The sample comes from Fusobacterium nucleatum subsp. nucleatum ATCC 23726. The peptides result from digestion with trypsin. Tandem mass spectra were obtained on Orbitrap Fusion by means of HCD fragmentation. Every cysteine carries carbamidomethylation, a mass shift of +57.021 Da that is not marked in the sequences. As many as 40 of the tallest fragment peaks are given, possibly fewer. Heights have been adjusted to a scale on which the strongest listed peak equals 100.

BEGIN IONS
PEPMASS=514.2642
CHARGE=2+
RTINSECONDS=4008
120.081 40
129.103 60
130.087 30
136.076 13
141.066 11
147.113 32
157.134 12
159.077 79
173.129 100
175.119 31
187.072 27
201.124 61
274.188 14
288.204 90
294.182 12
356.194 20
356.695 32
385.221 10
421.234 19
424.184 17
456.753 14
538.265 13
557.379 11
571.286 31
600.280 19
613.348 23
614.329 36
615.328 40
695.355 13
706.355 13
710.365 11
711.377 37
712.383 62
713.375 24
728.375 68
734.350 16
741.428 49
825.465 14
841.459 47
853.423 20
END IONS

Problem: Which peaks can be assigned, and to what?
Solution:
147.113  y1
294.182  y2
613.348  y4
728.375  y5
841.459  y6
421.234  y6++
456.753  y7++
187.072  b2
571.286  b5
734.350  b6
129.103  y1-H2O
130.087  y1-NH3
710.365  y5-H2O
159.077  a2
706.355  a6
385.221  int IDR
120.081  imm(F)
136.076  imm(Y)

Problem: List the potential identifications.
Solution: DAIDRYFK
Match confidence: secure

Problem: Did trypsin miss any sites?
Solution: The enzyme failed to cut after R5, giving a count of 1.

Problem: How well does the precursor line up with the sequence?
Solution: The expected m/z is 514.2640, making the error +0.4 ppm.